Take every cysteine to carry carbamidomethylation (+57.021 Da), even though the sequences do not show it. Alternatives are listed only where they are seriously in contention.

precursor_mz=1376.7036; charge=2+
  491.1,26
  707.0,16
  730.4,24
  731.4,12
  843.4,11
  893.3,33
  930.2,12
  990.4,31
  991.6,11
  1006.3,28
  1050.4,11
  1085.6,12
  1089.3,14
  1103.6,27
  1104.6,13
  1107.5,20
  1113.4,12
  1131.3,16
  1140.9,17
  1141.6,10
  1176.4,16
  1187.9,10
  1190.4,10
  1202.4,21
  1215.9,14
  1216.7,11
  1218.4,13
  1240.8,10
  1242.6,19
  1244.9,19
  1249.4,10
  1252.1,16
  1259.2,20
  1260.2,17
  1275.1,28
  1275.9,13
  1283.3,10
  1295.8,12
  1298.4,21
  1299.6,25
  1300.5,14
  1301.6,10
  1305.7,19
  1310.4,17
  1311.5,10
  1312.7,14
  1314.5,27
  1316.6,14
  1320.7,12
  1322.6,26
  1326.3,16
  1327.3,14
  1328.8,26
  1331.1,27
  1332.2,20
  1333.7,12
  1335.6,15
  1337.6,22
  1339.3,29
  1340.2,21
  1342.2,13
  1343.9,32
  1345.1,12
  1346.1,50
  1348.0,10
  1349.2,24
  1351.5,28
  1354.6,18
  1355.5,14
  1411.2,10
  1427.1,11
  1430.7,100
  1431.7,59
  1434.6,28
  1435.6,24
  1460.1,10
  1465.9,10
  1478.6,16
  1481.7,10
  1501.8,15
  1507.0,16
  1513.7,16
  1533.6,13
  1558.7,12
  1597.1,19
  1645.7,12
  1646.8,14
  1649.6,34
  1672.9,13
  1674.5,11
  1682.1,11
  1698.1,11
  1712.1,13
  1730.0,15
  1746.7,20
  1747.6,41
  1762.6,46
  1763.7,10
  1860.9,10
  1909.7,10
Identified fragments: b4 491.1; b6 or y13-H2O++ 707.0; y7 730.4; y7 iso1 731.4; y8 843.4; b8 893.3; y9 990.4; b9 1006.3; b10-H2O or b20++ 1089.3; y10 1103.6; y10 iso1 1104.6; b10 1107.5; b11-H2O 1176.4; y11 1202.4; y12-NH3 1316.6; b12 1322.6; y12 1333.7; y13 1430.7; y13 iso1 1431.7; b14-NH3 1533.6; y14 1558.7; y15 1645.7; y15 iso1 1646.8; b15 1649.6; y16 1746.7; b16 1762.6; b16 iso1 1763.7; b17 1909.7
Best hit: [Gln->pyro-Glu]-QHEITDGEITSKPMVLFLGPWSVGK
Certainty: almost certain
Modified residues: cyclisation to pyroglutamate on the N-terminus; Chemical formula: C126H194N30O37S; Theoretical neutral mass: 2751.3942 Da; Share of listed intensity explained: 36%; Backbone bonds with an ion: 12 of 24; Order not fixed by the main ion series: Q1-I4, T5-E8, G19-K25

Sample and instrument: Protease: trypsin. Fragmentation by CID. Fragment tolerance: 0.5 m/z.